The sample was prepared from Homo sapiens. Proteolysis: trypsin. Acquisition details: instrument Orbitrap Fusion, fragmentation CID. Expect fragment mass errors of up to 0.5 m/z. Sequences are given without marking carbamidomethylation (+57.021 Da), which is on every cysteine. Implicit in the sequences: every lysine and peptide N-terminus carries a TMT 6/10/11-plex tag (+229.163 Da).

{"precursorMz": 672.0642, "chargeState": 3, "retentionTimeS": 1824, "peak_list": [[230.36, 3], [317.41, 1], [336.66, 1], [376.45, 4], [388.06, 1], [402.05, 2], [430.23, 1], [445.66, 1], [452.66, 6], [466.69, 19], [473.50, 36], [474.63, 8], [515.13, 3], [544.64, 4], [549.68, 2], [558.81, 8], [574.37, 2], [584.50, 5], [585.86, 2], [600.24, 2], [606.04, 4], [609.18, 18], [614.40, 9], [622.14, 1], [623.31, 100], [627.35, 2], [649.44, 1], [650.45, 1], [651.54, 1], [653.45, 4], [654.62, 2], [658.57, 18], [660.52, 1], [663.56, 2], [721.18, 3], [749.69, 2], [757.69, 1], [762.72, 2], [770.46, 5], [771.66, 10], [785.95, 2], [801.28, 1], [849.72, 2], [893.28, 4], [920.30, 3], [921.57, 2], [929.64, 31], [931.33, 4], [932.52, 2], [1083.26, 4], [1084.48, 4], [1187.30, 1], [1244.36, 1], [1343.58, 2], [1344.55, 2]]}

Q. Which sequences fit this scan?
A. SQKEPSEVPTPK (0.99)

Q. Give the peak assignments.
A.
ion	m/z
b7++	623.31
y2	473.50
b4++	466.69
b10++	771.66
b6++	558.81
y2 M+1	474.63
y5	770.46
y1	376.45
y4-H2O	653.45
b5++	515.13
b9++	721.18
b8	1343.58
y3	574.37
b8 M+1	1344.55
b3++	402.05
y4-H2O M+1	654.62

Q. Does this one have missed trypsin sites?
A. The peptide has 1, after K3.

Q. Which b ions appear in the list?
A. b3, b4, b5, b6, b7, b8, b9 and b10.

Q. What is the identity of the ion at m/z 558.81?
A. m/z 558.81 is b6++: the first 6 residues (SQKEPS), charge 2+.

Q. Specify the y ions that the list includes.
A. y1, y2, y3 and y5.